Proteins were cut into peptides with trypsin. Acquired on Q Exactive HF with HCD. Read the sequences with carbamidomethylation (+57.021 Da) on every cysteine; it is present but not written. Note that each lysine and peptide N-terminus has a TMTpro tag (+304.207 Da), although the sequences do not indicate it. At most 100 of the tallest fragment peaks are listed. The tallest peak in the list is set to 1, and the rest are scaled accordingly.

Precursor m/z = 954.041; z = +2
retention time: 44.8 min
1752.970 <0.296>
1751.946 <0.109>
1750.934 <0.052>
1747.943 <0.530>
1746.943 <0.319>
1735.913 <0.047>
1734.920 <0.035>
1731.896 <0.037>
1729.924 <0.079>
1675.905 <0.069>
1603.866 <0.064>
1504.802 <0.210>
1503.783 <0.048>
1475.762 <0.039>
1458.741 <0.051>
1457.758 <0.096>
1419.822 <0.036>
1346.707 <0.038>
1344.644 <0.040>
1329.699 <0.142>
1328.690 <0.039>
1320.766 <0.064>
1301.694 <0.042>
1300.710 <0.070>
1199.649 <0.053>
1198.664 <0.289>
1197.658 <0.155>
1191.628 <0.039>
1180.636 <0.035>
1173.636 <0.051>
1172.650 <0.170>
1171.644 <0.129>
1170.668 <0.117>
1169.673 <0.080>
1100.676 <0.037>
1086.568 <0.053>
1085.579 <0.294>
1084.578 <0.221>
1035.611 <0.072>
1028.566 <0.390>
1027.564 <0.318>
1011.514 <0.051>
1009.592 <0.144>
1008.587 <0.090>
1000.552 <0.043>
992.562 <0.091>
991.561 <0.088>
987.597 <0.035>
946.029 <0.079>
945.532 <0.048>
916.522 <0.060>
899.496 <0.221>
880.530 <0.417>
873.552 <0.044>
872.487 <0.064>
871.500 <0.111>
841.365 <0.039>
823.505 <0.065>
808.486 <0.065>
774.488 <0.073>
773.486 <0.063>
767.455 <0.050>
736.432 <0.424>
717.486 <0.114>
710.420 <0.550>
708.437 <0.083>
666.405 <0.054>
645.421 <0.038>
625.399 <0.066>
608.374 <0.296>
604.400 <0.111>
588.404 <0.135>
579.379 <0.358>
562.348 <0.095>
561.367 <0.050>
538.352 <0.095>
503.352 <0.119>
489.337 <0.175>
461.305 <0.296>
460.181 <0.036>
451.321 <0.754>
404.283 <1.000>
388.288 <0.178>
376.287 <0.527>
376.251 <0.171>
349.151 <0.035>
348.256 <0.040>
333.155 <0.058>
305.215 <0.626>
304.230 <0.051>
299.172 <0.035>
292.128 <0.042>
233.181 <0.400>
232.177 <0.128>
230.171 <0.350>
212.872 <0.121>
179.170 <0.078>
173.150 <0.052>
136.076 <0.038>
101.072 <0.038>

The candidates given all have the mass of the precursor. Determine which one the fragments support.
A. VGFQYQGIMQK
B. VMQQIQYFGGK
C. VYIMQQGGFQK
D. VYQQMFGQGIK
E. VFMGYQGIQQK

A, that is, VGFQYQGIMQK. In terms of matched b and y ions, the counts are 16 for A, 3 for B, 5 for C, 3 for D and 5 for E.

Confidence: 0.99
Interpreted peaks:
immonium Q	101.07
immonium Y	136.08
int. QY	292.13
int. QGI	299.17
intact tag	305.22
int. GFQ	333.16
int. YQG	349.15
a1	376.29
b1	404.28
y1	451.32
b2	461.31
y2-H2O	561.37
y2-NH3	562.35
y2	579.38
b3	608.37
a4	708.44
y3	710.42
b4	736.43
y4	823.51
a5	871.50
y5	880.53
b5	899.50
parent-NH3++	945.53
parent-NH3++ 13C	946.03
y6-NH3	991.56
y6-NH3 13C	992.56
y6	1008.59
b6	1027.56
b6 13C	1028.57
b7	1084.58
b7 13C	1085.58
a8	1169.67
y7	1171.64
y7 13C	1172.65
b8-NH3	1180.64
b8	1197.66
a9	1300.71
b9	1328.69